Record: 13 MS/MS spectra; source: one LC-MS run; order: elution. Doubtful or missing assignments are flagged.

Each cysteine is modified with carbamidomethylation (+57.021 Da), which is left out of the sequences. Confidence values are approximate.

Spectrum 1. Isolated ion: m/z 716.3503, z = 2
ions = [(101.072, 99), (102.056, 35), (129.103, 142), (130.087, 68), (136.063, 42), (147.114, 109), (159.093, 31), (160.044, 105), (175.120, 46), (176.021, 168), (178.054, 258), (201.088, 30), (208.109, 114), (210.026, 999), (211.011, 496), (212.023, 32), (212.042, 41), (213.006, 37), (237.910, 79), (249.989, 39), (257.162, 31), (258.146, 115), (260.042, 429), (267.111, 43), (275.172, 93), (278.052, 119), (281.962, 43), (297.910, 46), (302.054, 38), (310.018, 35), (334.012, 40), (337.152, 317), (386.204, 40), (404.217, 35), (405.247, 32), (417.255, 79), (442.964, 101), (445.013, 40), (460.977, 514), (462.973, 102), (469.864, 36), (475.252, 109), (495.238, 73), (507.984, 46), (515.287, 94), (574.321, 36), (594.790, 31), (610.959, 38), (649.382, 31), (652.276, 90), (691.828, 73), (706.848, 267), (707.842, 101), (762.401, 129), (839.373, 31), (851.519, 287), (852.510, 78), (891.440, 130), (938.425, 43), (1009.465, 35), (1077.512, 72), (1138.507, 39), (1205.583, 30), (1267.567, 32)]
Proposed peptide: QPQWESTVAEQK isolated at M+1
Probability correct: 0.99
Calculated mass: 1429.6838 Da
Bonds covered: 8 of 11
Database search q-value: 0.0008
Neutral mass: 1430.686 Da (M+1 peak)
Fragment matches: 147.11 y1 +K | 275.17 y2 +Q | 404.22 y3 +E | 475.25 y4 +A | 574.32 y5 +V | 762.40 y7 +ST | 891.44 y8 +E | 1205.58 y10 +QW | 129.10 y1-H2O | 130.09 y1-NH3 | 257.16 y2-H2O | 258.15 y2-NH3 | 386.20 y3-H2O | 208.11 b2-H2O | 337.15 b3-NH3 | 652.28 b5-NH3 | 839.37 b7-H2O | 1267.57 b11-NH3 | 101.07 a1 | 706.85 p-H2O++ | 102.06 imm E | 159.09 imm W

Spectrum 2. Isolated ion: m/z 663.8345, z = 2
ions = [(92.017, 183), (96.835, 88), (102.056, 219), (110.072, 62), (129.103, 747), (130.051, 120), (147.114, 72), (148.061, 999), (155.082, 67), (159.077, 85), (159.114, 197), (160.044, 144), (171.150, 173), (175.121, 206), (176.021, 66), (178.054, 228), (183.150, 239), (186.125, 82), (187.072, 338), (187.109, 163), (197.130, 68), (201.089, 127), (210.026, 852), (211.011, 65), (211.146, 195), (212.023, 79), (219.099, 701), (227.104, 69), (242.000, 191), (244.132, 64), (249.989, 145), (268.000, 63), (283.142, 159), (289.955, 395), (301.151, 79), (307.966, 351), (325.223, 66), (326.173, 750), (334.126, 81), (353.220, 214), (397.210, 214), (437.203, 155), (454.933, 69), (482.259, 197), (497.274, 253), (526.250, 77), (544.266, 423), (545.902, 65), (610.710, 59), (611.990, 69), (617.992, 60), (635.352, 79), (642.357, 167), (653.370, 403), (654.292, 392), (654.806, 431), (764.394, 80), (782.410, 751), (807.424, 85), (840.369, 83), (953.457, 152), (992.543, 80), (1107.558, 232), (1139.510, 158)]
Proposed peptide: DGKPVGVEPLDAE isolated at M+1
Probability correct: 0.98
Calculated mass: 1324.6511 Da
Bonds covered: 7 of 12
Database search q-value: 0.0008
Neutral mass: 1325.654 Da (M+1 peak)
Fragment matches: 148.06 y1 +E | 219.10 y2 +A | 334.13 y3 +D | 544.27 y5 +PL | 301.15 b3 +DGK | 497.27 b5 +PV | 653.37 b7 +GV | 782.41 b8 +E | 992.54 b10 +PL | 1107.56 b11 +D | 130.05 y1-H2O | 201.09 y2-H2O | 526.25 y5-H2O | 283.14 b3-H2O | 635.35 b7-H2O | 764.39 b8-H2O | 325.22 int(KPV) | 326.17 int(VEP) | 353.22 int(PVGV) | 397.21 int(PLDA) | 102.06 imm E

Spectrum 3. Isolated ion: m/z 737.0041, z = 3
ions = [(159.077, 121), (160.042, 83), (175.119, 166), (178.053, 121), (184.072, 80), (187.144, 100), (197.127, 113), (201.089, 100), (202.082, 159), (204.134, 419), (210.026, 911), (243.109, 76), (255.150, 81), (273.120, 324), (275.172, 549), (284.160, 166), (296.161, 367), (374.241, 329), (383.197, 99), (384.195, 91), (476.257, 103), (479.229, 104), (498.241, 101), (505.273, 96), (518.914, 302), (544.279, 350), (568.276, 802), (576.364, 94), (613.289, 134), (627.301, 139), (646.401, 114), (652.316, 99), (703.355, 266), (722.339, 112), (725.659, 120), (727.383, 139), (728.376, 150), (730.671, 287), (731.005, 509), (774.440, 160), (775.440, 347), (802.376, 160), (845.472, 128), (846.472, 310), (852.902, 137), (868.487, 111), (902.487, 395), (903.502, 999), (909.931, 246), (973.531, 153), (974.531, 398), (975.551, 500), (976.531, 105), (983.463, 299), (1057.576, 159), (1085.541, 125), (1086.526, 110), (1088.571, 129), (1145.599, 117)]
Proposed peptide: QNFNTNWTDGDRDEQLVR isolated at M+1
Probability correct: 0.70
Other contenders: QN[Deamidated]FNTNWTDGDRDEQLVR - 0.15
The 1 Da shift has two readings: isotope or deamidation.
Neutral mass: 2207.990 Da (M+1 peak)
Fragment matches (first sequence): 175.12 y1 +R | 544.28 y9++ | 652.32 y11++ +TD | 802.38 y13++ +NW | 852.90 y14++ +T | 909.93 y15++ +N | 983.46 y16++ +F | 243.11 b2 +QN | 730.67 p-H2O+++ | 731.01 p-NH3+++

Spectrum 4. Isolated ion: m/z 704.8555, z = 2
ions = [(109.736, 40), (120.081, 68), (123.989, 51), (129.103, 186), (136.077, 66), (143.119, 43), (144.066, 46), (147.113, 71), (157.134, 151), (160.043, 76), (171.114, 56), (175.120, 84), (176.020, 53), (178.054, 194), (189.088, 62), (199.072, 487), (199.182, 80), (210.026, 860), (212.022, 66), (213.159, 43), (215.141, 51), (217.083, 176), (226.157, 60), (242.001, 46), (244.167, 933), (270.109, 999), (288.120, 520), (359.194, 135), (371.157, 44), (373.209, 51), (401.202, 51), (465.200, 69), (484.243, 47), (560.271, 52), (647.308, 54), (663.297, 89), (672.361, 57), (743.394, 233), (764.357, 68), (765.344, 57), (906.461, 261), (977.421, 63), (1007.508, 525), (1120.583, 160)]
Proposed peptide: DTAITYAELADPK isolated at M+1
Probability correct: 0.99
Calculated mass: 1406.6929 Da
Bonds covered: 9 of 12
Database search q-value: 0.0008
Neutral mass: 1407.696 Da (M+1 peak)
Fragment matches: 147.11 y1 +K | 244.17 y2 +P | 359.19 y3 +D | 672.36 y6 +ELA | 743.39 y7 +A | 906.46 y8 +Y | 1007.51 y9 +T | 1120.58 y10 +I | 217.08 b2 +DT | 288.12 b3 +A | 401.20 b4 +I | 129.10 y1-H2O | 226.16 y2-H2O | 199.07 b2-H2O | 270.11 b3-H2O | 484.24 b5-H2O | 647.31 b6-H2O | 189.09 a2 | 373.21 a4 | 215.14 int(IT) | 465.20 int(TYAE) | 136.08 imm Y

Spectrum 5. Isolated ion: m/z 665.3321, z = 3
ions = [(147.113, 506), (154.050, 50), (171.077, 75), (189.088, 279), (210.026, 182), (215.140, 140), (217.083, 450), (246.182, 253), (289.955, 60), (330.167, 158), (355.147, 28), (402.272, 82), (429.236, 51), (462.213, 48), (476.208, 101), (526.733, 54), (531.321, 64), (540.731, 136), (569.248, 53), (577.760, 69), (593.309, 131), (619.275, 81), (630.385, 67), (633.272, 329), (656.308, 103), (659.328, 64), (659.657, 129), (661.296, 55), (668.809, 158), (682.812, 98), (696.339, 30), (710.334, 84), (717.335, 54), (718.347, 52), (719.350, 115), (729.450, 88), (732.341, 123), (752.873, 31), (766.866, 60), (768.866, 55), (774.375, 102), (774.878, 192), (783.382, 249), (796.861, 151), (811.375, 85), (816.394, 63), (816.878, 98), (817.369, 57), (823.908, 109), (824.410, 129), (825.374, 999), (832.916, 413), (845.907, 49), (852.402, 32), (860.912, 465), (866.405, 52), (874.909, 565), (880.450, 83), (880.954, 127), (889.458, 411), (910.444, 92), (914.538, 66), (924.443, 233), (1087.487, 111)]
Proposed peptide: SEIVQNLEEGQVVEGVVK, carrying a potassium ion in place of a proton (+37.956 Da) at an undetermined site
Probability correct: 0.90
Neutral mass: 1992.974 Da
Fragment matches: 147.11 y1 +K | 246.18 y2 +V | 402.27 y4 +GV | 531.32 y5 +E | 630.39 y6 +V | 729.45 y7 +V | 914.54 y9 +GQ | 719.35 y13++ | 783.38 y14++ +Q | 832.92 y15++ +V | 889.46 y16++ +I | 593.31 y16+++ | 217.08 b2 +SE | 330.17 b3 +I | 429.24 b4 +V | 774.38 y14-H2O++ | 774.88 y14-NH3++ | 823.91 y15-H2O++ | 824.41 y15-NH3++ | 880.45 y16-H2O++ | 880.95 y16-NH3++ | 189.09 a2 | 659.33 p-H2O+++ | 659.66 p-NH3+++

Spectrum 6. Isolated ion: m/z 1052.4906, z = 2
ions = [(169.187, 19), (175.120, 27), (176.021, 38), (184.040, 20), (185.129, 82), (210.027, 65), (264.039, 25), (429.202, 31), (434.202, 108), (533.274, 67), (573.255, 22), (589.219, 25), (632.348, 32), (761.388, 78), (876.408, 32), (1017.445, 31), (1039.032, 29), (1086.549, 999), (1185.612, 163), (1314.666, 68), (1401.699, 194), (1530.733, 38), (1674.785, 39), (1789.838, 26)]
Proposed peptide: IAEDGSESEVPLDEVVSGDR isolated at M+1
Probability correct: 0.99
Calculated mass: 2101.9651 Da
Bonds covered: 14 of 19
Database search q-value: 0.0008
Neutral mass: 2102.967 Da (M+1 peak)
Fragment matches: 175.12 y1 +R | 434.20 y4 +SGD | 533.27 y5 +V | 632.35 y6 +V | 761.39 y7 +E | 876.41 y8 +D | 1086.55 y10 +PL | 1185.61 y11 +V | 1314.67 y12 +E | 1401.70 y13 +S | 1530.73 y14 +E | 1674.79 y16 +GS | 1789.84 y17 +D | 185.13 b2 +IA | 429.20 b4 +ED | 573.26 b6 +GS | 1017.45 b10

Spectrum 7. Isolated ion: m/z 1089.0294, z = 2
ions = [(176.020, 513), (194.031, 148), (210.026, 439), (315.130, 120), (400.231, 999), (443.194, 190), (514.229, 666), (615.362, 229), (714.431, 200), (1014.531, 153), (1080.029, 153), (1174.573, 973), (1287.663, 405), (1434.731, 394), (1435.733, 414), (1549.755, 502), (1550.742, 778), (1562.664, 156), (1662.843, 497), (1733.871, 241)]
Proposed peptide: DAQQALDFICANDVSKPAGR isolated at M+1
Probability correct: 0.99
Calculated mass: 2175.0379 Da
Bonds covered: 11 of 19
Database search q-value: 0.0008
Neutral mass: 2176.044 Da (M+1 peak)
Fragment matches: 400.23 y4 | 615.36 y6 +SK | 714.43 y7 +V | 1014.53 y10 +AND | 1174.57 y11 +C | 1287.66 y12 +I | 1434.73 y13 +F | 1549.76 y14 +D | 1662.84 y15 +L | 1733.87 y16 +A | 315.13 b3 +DAQ | 443.19 b4 +Q | 514.23 b5 +A | 1080.03 p-NH3++ | 1435.73 y13 13C

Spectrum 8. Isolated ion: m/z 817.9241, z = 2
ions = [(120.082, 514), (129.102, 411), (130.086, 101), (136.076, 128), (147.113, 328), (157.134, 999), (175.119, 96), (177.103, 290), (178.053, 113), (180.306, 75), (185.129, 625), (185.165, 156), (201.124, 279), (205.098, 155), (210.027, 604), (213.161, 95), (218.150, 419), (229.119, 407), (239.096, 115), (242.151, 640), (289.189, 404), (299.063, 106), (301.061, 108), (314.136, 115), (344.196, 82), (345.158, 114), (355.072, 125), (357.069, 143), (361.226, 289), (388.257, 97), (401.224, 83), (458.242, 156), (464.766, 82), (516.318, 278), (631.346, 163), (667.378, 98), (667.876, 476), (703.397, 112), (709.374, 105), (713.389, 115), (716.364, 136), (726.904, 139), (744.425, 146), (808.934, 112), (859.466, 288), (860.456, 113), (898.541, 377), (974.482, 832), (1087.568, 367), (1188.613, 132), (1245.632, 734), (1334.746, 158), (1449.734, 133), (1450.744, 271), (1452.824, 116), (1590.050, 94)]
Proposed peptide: AIGFGTIDDIDQVAAK isolated at M+1
Probability correct: 0.99
Calculated mass: 1632.8359 Da
Bonds covered: 14 of 15
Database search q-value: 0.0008
Neutral mass: 1633.834 Da (M+1 peak)
Fragment matches: 147.11 y1 +K | 218.15 y2 +A | 289.19 y3 +A | 388.26 y4 +V | 516.32 y5 +Q | 631.35 y6 +D | 744.43 y7 +I | 859.47 y8 +D | 974.48 y9 +D | 1087.57 y10 +I | 1188.61 y11 +T | 1245.63 y12 +G | 1449.73 y14 +GF | 185.13 b2 +AI | 242.15 b3 +G | 129.10 y1-H2O | 130.09 y1-NH3 | 201.12 y2-NH3 | 716.36 y14-H2O++ | 157.13 a2 | 177.10 int(GF-CO) | 205.10 int(GF) | 229.12 int(ID) | 120.08 imm F | 1450.74 y14 13C

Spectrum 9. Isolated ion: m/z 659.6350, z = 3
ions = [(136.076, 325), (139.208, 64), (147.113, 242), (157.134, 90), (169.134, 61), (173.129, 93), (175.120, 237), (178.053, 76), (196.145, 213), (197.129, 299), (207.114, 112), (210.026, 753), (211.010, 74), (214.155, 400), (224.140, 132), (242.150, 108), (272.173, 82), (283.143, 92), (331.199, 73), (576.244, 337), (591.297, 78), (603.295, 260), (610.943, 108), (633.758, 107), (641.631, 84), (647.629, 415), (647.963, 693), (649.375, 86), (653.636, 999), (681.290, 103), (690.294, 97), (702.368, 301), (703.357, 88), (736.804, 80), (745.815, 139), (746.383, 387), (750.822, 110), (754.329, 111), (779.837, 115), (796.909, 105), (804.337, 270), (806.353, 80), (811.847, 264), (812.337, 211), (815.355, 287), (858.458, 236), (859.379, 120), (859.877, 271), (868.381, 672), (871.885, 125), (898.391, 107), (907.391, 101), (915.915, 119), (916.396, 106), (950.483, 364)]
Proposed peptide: QLLDQLDGSYQFEAPSK and a calcium ion in place of two protons (+37.947 Da), position not fixed by the fragments
Probability correct: 0.90
Neutral mass: 1975.883 Da
Fragment matches: 147.11 y1 +K | 331.20 y3 +PS | 576.24 y10++ | 633.76 y11++ +D | 690.29 y12++ +L | 754.33 y13++ +Q | 811.85 y14++ +D | 868.38 y15++ +L | 242.15 b2 +QL | 681.29 y12-H2O++ | 745.82 y13-NH3++ | 859.38 y15-H2O++ | 859.88 y15-NH3++ | 915.92 y16-H2O++ | 916.40 y16-NH3++ | 224.14 b2-H2O | 214.16 a2 | 653.64 p-H2O+++ | 136.08 imm Y

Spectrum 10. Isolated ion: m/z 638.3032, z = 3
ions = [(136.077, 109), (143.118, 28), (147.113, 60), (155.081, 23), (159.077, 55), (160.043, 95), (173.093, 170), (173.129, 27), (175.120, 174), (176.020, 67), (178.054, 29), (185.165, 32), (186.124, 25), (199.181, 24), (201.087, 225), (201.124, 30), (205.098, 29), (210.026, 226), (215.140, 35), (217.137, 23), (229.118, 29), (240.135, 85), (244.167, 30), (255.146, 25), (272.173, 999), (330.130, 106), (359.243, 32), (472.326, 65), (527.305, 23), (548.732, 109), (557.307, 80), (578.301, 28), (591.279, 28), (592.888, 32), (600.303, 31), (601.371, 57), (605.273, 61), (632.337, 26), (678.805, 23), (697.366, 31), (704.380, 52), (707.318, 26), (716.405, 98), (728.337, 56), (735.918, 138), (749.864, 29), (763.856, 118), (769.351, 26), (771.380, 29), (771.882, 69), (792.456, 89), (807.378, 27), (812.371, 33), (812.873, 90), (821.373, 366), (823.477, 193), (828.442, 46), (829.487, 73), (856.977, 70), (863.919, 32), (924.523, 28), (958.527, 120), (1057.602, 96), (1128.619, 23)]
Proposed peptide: DAGKVELSEEIFGLDPR and a calcium ion in place of two protons (+37.947 Da), position not fixed by the fragments
Probability correct: 0.90
Neutral mass: 1911.888 Da
Fragment matches: 175.12 y1 +R | 272.17 y2 +P | 557.31 y5 +GLD | 704.38 y6 +F | 863.92 y15++ | 600.30 b6 | 548.73 b10++ | 605.27 b11++ +I | 678.81 b12++ +F | 707.32 b13++ +G | 763.86 b14++ +L | 821.37 b15++ +D | 255.15 y2-NH3 | 812.37 b15-H2O++ | 159.08 a2 | 173.13 int(LS-CO) | 186.12 int(GK) | 201.12 int(LS) | 205.10 int(FG) | 229.12 int(VE)

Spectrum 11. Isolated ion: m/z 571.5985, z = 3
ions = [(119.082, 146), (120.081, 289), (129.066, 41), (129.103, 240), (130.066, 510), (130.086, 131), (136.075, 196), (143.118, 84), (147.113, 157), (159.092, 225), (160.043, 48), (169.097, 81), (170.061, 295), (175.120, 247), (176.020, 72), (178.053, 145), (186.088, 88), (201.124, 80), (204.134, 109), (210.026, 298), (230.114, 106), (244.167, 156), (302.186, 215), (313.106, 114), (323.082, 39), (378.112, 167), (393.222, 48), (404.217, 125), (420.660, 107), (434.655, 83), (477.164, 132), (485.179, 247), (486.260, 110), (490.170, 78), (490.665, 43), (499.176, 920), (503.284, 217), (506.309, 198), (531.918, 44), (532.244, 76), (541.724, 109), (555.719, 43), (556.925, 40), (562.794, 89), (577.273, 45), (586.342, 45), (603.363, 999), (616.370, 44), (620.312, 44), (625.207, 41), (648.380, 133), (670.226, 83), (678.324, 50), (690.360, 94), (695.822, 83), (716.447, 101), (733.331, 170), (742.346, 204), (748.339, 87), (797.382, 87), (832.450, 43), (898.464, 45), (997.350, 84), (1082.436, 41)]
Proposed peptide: TQEDDQLEIPAFLR + a calcium ion in place of two protons (+37.947 Da) (site open)
Probability correct: 0.40
Neutral mass: 1711.774 Da
Fragment matches: 175.12 y1 +R | 506.31 y4 +AFL | 603.36 y5 +P | 302.19 y5++ | 716.45 y6 +I | 620.31 y10++ | 742.35 y12++ +ED | 230.11 b2 +TQ | 997.35 b8 | 586.34 y5-NH3 | 733.33 y12-H2O++ | 120.08 imm F

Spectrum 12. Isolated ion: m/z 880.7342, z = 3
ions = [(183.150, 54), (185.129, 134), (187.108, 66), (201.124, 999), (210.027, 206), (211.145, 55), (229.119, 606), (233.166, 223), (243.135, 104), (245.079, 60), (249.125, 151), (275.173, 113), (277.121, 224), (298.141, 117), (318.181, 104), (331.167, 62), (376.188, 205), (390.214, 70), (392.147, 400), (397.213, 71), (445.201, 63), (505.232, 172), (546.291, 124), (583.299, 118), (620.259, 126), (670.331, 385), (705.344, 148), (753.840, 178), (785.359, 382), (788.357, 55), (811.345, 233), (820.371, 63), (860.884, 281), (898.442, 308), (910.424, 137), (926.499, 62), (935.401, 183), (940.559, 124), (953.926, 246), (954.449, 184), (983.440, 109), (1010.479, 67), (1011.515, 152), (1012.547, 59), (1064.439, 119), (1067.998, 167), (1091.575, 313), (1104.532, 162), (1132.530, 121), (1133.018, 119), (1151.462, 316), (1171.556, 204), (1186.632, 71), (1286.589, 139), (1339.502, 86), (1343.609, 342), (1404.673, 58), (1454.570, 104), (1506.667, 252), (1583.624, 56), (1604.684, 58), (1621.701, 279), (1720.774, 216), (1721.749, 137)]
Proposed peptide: DLFEDLSVVDYGDCLLDSGNHQK isolated at M+1
Probability correct: 0.99
Calculated mass: 2638.1857 Da
Bonds covered: 18 of 22
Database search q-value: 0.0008
Neutral mass: 2639.181 Da (M+1 peak)
Fragment matches: 275.17 y2 +QK | 583.30 y5 +GNH | 670.33 y6 +S | 785.36 y7 +D | 898.44 y8 +L | 1011.52 y9 +L | 1171.56 y10 +C | 1286.59 y11 +D | 1343.61 y12 +G | 1506.67 y13 +Y | 753.84 y13++ | 1621.70 y14 +D | 811.35 y14++ | 1720.77 y15 +V | 860.88 y15++ | 910.42 y16++ +V | 953.93 y17++ +S | 1010.48 y18++ +L | 1068.00 y19++ +D | 1132.53 y20++ +E | 229.12 b2 +DL | 376.19 b3 +F | 505.23 b4 +E | 620.26 b5 +D | 820.37 b7 +LS | 1604.68 y14-NH3 | 201.12 a2 | 187.11 int(SV) | 245.08 int(ED) | 249.13 int(FE-CO) | 277.12 int(FE) | 392.15 int(FED)

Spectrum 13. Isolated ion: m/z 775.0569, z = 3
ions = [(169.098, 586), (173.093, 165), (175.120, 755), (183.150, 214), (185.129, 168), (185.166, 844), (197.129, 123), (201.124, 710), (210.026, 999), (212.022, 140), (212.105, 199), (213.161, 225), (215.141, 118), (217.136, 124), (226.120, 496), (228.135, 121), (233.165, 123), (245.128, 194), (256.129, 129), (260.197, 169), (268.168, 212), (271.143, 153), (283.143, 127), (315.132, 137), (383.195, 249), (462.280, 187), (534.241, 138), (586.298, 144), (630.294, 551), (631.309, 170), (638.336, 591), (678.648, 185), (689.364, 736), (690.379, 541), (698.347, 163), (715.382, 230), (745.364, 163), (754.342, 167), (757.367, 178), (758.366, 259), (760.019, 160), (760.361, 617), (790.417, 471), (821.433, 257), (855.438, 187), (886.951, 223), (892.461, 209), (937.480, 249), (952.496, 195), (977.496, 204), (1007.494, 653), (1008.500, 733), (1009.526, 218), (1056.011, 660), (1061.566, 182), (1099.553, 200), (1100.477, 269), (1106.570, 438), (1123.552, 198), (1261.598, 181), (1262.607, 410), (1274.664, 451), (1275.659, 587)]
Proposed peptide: QGSFNLAGVSSPAVDAMIDAMLK isolated at M+1
Probability correct: 0.90
Calculated mass: 2321.1396 Da
Bonds covered: 9 of 22
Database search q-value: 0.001
Neutral mass: 2322.149 Da (M+1 peak)
Fragment matches: 260.20 y2 +LK | 462.28 y4 +AM | 690.38 y6 +ID | 821.43 y7 +M | 892.46 y8 +A | 1007.49 y9 +D | 1106.57 y10 +V | 1274.66 y12 +PA | 534.24 b5 | 630.29 b6-NH3 | 757.37 b8-H2O | 758.37 b8-NH3 | 245.13 a3 | 228.14 int(AGV) | 256.13 int(SPA) | 268.17 int(PAV) | 383.20 int(PAVD) | 1008.50 y9 13C | 1275.66 y12 13C

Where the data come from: The proteins were cleaved with trypsin. Instrument = Q Exactive.